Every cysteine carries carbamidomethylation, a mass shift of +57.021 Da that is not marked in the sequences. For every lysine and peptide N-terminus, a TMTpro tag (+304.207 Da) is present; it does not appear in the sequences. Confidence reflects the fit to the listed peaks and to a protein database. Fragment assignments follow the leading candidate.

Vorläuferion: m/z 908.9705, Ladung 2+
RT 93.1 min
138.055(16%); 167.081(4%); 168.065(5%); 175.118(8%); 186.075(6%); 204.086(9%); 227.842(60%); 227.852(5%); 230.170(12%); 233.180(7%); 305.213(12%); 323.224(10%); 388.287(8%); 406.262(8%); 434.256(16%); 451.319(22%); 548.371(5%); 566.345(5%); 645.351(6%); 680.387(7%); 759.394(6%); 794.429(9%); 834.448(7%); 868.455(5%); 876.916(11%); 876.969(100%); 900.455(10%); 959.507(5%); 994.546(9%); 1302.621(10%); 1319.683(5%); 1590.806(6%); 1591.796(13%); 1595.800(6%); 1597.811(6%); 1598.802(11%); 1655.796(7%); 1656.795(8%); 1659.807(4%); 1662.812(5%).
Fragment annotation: y1 +K = 451.319; y2 +D = 566.345; y3 +N = 680.387; y4 +N = 794.429; y6 +SL = 994.546; b1 +E = 434.256; y9-CH4SO = 1319.683; b3-CH4SO = 645.351; b4-CH4SO = 759.394; b6-CH4SO = 959.507; b9-CH4SO = 1302.621; a1 = 406.262; parent-CH4SO++ = 876.969; parent-NH3++ = 900.455; intact tag = 305.213
Best hit: EM[+15.9949]QNSLNNDK
Estimated confidence: secure
Formula: C62[13C]14H127N17[15N]4O27S
Cleavages seen: 6 of 9
Source protein: Breast cancer type 2 susceptibility protein (BRCA2, P51587)
Residues: 1593-1602
Species: Homo sapiens
Neutral mass: 1815.926 Da
Residues whose order the peaks leave open: M2-N4, S5-L6

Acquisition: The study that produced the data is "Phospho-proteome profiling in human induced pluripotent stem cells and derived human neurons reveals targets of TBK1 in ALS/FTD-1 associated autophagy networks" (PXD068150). In terms of species, the sample is from Homo sapiens. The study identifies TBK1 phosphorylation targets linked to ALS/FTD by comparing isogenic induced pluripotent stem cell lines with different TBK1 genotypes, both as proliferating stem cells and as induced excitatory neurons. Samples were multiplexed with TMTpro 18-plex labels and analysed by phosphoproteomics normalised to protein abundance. Conditions of this sample: method: TMTpro 18-plex, Orbitrap HCD MS2. Peptides were produced with trypsin as the protease. Fragmentation was done with HCD.